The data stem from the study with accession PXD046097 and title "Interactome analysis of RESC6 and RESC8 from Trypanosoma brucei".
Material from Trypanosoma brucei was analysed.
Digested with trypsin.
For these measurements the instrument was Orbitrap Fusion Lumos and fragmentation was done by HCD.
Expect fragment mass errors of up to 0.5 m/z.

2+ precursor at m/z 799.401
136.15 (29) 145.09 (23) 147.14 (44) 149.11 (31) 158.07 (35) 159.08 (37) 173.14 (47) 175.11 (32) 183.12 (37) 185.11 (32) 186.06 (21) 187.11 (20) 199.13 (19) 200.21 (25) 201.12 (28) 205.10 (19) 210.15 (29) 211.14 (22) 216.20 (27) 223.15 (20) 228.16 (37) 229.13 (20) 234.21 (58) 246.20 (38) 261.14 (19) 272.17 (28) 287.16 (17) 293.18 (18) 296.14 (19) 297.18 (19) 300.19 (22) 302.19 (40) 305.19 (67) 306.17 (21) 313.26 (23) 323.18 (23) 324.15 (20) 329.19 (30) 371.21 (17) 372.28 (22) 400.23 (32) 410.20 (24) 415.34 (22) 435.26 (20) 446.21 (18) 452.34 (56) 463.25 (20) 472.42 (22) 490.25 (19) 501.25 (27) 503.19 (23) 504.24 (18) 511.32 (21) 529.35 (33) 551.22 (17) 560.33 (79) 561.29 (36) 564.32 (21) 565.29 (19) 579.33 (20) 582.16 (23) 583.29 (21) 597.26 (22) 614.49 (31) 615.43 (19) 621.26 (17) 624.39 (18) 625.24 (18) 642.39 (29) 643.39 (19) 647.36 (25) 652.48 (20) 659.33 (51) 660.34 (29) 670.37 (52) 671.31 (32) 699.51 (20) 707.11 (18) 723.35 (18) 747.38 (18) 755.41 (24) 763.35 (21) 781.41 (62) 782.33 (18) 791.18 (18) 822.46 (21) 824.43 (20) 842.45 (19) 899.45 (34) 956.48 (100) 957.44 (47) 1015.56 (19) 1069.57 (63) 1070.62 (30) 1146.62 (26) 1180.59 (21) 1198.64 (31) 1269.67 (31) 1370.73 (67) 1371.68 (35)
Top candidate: KVTAELGGGDSMFASK
P(correct): 0.99
Competing matches: nothing close
Elemental formula: C68H112N18O24S | Matched intensity: 41% | Bond coverage: 13 of 15 | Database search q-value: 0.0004 | Protein's organism: Trypanosoma brucei | Stretches of unproven order: K1-V2, G9-D10
Labelled peaks: 147.14 is y1, 200.21 is a2, 210.15 is b2-H2O, 216.20 is y2-H2O, 228.16 is b2, 234.21 is y2, 305.19 is y3, 329.19 is b3, 372.28 is a4, 400.23 is b4, 435.26 is y4-NH3, 452.34 is y4, 511.32 is b5-H2O, 529.35 is b5, 583.29 is y5, 624.39 is b6-H2O, 642.39 is b6, 670.37 is y6, 699.51 is b7, 824.43 is y8-H2O, 842.45 is y8, 899.45 is y9, 956.48 is y10, 957.44 is y10 isotope, 1015.56 is b11, 1069.57 is y11, 1070.62 is y11 isotope, 1146.62 is b12, 1180.59 is y12-H2O, 1198.64 is y12, 1269.67 is y13, 1370.73 is y14, 1371.68 is y14 isotope